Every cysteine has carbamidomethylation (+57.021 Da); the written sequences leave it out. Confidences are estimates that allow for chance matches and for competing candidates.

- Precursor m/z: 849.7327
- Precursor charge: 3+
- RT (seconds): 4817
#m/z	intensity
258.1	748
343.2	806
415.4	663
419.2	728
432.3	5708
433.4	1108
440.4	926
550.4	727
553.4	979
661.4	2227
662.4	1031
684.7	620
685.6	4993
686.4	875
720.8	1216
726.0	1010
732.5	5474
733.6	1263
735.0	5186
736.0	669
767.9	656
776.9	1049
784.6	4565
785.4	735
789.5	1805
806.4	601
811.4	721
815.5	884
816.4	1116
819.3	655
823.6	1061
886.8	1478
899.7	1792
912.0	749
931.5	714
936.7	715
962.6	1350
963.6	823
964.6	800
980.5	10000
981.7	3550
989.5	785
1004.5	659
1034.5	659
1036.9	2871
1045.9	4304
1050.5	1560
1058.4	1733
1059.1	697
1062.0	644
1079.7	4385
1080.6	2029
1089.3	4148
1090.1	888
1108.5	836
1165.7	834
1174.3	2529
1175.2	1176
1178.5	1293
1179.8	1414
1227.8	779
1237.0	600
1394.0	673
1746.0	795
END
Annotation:
432.3,y4
661.4,y6
732.5,y7
980.5,y9
1079.7,y10
1045.9,y18^2+
1089.3,y19^2+
1174.3,y21^2+
258.1,b3
685.6,b12^2+
735.0,b13^2+
784.6,b14^2+
1058.4,b19^2+
415.4,y4-NH3
815.5,y8-H2O
816.4,y8-NH3
962.6,y9-H2O
440.4,b5-H2O
726.0,b13-H2O^2+
899.7,b16-H2O^2+
433.4,y4 iso1
662.4,y6 iso1
733.6,y7 iso1
981.7,y9 iso1
1080.6,y10 iso1
Top candidate: SLGISPFHEYAEVVFTANDSGLR with a calcium ion in place of two protons (+37.947 Da); the site is not settled, low

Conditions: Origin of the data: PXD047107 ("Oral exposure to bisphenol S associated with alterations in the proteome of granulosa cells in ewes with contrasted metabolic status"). Species of origin: Ovis aries. The sample was digested using trypsin. What were the spectra measured on? LTQ Orbitrap Velos. Low-resolution MS/MS; allow 0.5 m/z on fragment masses.